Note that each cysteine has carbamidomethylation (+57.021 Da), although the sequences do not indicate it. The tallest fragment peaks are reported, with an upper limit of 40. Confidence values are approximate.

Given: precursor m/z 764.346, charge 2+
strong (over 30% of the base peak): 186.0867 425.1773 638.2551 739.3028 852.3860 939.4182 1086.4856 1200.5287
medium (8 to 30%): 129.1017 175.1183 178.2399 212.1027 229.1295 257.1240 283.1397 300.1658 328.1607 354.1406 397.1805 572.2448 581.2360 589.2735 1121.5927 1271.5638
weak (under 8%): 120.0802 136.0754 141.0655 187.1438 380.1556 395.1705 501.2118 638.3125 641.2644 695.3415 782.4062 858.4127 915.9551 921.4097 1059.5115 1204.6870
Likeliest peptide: GGAAANFSITGGEM[Dioxidation]GR
Match probability: 90%
Mods: dioxidation on M14 | Molecular formula: C61H98N20O24S | Matched intensity: 79% | Cleavages seen: 11 of 15 | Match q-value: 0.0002 | Neutral mass: 1526.677 Da | Residues the ladder does not order: G1-A3, G12-E13, M14-G15
Assigned peaks: [(939.4182, "y9"), (739.3028, "y7"), (1086.4856, "y10"), (1200.5287, "y11"), (852.3860, "y8"), (638.2551, "y6"), (425.1773, "b6-NH3"), (186.0867, "b3"), (1271.5638, "y12"), (257.1240, "b4"), (300.1658, "a5"), (328.1607, "b5"), (572.2448, "b7-NH3"), (581.2360, "y5"), (229.1295, "a4"), (175.1183, "y1"), (589.2735, "b7"), (120.0802, "imm F"), (921.4097, "y9-H2O"), (395.1705, "y3")]

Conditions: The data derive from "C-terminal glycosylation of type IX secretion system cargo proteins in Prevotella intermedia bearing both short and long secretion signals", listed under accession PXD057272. Sample: Prevotella intermedia ATCC 25611 = DSM 20706. The peptides result from digestion with trypsin. The peptide ions were fragmented by HCD; the mass spectrometer was Orbitrap Fusion Lumos.